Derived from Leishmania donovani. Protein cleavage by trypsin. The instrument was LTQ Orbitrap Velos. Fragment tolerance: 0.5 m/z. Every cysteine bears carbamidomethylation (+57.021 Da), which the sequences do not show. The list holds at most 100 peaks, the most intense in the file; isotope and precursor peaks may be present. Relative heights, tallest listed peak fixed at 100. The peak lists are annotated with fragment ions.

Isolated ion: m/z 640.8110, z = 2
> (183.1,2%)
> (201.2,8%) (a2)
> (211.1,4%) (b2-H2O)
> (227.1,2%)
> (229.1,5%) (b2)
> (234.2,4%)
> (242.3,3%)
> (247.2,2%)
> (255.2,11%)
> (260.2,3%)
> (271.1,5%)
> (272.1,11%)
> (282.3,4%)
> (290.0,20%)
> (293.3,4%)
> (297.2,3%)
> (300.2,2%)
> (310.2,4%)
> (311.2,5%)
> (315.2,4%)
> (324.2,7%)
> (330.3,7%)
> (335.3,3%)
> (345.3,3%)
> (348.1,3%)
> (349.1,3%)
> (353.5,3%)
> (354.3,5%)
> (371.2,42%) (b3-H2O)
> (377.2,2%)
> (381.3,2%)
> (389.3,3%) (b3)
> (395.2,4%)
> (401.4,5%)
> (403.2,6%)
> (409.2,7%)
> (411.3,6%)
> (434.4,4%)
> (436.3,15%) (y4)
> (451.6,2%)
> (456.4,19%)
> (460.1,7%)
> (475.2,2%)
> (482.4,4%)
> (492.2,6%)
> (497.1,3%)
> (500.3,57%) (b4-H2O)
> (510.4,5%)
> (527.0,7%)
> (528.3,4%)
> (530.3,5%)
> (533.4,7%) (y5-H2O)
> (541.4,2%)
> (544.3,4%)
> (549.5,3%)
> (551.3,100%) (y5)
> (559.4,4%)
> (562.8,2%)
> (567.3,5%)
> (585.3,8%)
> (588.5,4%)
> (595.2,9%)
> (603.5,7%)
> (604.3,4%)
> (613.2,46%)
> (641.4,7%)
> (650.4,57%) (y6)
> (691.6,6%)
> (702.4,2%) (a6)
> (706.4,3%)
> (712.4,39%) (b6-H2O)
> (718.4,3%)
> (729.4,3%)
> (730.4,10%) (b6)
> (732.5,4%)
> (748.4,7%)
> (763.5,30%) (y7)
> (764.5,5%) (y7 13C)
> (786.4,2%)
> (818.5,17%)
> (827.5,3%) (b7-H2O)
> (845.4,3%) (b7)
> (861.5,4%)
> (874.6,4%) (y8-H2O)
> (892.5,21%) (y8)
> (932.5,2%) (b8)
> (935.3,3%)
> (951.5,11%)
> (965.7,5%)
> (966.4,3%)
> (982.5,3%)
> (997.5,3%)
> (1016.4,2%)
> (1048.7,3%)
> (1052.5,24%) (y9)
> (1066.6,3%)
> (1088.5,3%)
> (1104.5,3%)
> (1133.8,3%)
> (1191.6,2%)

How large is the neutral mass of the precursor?
It is 1279.607 Da, since (m/z − 1.00728) × 2 gives that value.

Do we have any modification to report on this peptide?
No reportable modification.

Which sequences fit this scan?
EVCELVDSTTK (almost certain)

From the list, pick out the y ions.
y4, y5, y6, y7, y8 and y9.